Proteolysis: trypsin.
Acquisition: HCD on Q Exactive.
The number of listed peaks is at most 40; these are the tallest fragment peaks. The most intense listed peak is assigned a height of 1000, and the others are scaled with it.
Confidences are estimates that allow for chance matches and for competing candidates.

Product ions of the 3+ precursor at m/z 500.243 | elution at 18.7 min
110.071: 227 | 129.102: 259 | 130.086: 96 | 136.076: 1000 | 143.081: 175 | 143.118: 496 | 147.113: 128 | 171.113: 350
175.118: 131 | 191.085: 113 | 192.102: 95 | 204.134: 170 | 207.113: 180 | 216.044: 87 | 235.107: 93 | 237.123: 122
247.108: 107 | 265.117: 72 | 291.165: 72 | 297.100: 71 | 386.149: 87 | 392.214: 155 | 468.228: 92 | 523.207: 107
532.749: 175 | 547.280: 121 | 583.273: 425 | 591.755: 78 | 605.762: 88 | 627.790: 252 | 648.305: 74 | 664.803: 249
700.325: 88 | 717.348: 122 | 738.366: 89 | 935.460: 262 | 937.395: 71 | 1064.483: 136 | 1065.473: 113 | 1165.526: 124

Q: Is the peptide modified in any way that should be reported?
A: No modifications to list.

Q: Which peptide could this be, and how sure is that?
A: {"VAYTEGSARGDTSGK": "almost certain, 99%"}

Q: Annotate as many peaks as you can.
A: y1-18 (129.102), y1-17 (130.086), immonium Y (136.076), a2 (143.118), y1 (147.113), b2 (171.113), y2 (204.134), AY-28 internal (207.113), AY internal (235.107), YT-28 internal (237.123), YT-18 internal (247.108), YT internal (265.117), y3 (291.165), y4 (392.214), b9^2+ (468.228), y11^2+ (532.749), y12^2+ (583.273), b13^2+ (648.305), y13^2+ (664.803), y14^2+ (700.325), b9 (935.460), y11 (1064.483), y12 (1165.526)

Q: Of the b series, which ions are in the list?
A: b2, b9 and b13.

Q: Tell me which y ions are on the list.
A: y1, y2, y3, y4, y11, y12, y13 and y14.

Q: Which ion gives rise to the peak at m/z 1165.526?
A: m/z 1165.526 is y12: the last 12 residues (TEGSARGDTSGK), charge 1+.